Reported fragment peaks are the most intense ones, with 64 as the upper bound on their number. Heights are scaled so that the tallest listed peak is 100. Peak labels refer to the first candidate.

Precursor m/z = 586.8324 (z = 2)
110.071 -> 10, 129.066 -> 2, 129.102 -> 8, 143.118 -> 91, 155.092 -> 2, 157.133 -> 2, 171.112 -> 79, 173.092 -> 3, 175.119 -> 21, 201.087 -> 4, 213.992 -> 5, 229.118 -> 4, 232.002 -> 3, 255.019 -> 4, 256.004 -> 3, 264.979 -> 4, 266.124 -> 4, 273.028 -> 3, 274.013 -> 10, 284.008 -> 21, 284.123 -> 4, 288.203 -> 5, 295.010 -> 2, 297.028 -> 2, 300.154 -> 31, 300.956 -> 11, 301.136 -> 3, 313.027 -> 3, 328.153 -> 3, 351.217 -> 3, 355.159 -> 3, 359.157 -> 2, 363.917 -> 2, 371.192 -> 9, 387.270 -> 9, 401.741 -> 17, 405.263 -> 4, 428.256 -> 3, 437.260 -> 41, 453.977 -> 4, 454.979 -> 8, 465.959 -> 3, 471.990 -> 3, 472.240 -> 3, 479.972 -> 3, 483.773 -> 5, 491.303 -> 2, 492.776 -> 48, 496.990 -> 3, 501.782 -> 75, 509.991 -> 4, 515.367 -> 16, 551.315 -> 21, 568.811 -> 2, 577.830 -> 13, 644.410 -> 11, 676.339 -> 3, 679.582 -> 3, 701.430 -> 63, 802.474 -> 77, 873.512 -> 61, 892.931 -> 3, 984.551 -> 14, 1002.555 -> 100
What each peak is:
143.118,a(2)
171.112,b(2)
173.092,int. AT
175.119,y(1)
201.087,int. EA
229.118,int. VE
288.203,y(2)
300.154,b(3)
351.217,y(6)++
359.157,int. EATG
371.192,b(4)
387.270,y(3)
401.741,y(7)++
428.256,y(8)-H2O++
437.260,y(8)++
472.240,b(5)
492.776,y(9)-H2O++
501.782,y(9)++
515.367,y(4)
551.315,y(10)++
577.830,p-H2O++
644.410,y(5)
701.430,y(6)
802.474,y(7)
873.512,y(8)
984.551,y(9)-H2O
1002.555,y(9)
Candidate: AVEATGEKVLR [high]
Mods: none; Monoisotopic mass: 1171.6561 Da; Precursor error: -5.0 ppm; Bonds covered: 10 of 10; Taxon: Homo sapiens; Measured neutral mass: 1171.650 Da

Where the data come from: Taxonomy: Homo sapiens. The proteins were cleaved with trypsin. Fragmentation by HCD.